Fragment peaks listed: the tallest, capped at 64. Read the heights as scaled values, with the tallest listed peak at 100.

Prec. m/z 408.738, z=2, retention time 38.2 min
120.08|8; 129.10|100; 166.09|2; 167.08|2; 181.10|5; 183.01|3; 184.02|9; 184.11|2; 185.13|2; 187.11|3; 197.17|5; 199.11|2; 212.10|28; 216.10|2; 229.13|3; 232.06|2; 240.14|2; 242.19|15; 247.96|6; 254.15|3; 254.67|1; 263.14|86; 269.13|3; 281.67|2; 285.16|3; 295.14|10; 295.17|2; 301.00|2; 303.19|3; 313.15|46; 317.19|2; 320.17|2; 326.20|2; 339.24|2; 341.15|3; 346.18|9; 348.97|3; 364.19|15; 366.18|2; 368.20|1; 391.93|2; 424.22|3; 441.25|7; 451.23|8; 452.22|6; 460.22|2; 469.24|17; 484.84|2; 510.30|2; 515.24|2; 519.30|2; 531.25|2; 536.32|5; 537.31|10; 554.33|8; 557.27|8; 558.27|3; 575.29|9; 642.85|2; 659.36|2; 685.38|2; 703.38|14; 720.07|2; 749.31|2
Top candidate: LKPNTPF
How sure: confident
Chemical formula: C39H61N9O10
Share of listed intensity explained: 50%
Cleavages seen: 6 of 6
From protein: Protein-glutamine gamma-glutamyltransferase E (TGM3, Q08188)
Residues: 460-466
Precursor neutral mass: 815.461 Da
Order not fixed by the main ion series: none
Identified fragments:
120.08|8 "immonium F"; 129.10|100 "unknown"; 166.09|2 "y1"; 167.08|2 "unknown"; 181.10|5 "unknown"; 183.01|3 "unknown"; 184.02|9 "unknown"; 184.11|2 "unknown"; 185.13|2 "unknown"; 187.11|3 "unknown"; 197.17|5 "unknown"; 199.11|2 "unknown"; 212.10|28 "unknown"; 216.10|2 "unknown"; 229.13|3 "unknown"; 232.06|2 "unknown"; 240.14|2 "unknown"; 242.19|15 "b2"; 247.96|6 "unknown"; 254.15|3 "unknown"; 254.67|1 "unknown"; 263.14|86 "y2"; 269.13|3 "unknown"; 281.67|2 "unknown"; 285.16|3 "unknown"; 295.14|10 "internal PNT-H2O"; 295.17|2 "unknown"; 301.00|2 "unknown"; 303.19|3 "unknown"; 313.15|46 "internal PNT"; 317.19|2 "b6-H2O 2+"; 320.17|2 "unknown"; 326.20|2 "b6 2+"; 339.24|2 "b3"; 341.15|3 "unknown"; 346.18|9 "y3-H2O"; 348.97|3 "unknown"; 364.19|15 "y3"; 366.18|2 "unknown"; 368.20|1 "unknown"; 391.93|2 "unknown"; 424.22|3 "unknown"; 441.25|7 "internal KPNT"; 451.23|8 "unknown"; 452.22|6 "unknown"; 460.22|2 "y4-H2O"; 469.24|17 "unknown"; 484.84|2 "unknown"; 510.30|2 "unknown"; 515.24|2 "unknown"; 519.30|2 "unknown"; 531.25|2 "unknown"; 536.32|5 "b5-H2O"; 537.31|10 "b5-NH3"; 554.33|8 "b5"; 557.27|8 "y5-H2O"; 558.27|3 "unknown"; 575.29|9 "y5"; 642.85|2 "unknown"; 659.36|2 "unknown"; 685.38|2 "y6-H2O"; 703.38|14 "y6"; 720.07|2 "unknown"; 749.31|2 "unknown"

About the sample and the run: The sample under study is from Homo sapiens. Fragmentation type: HCD.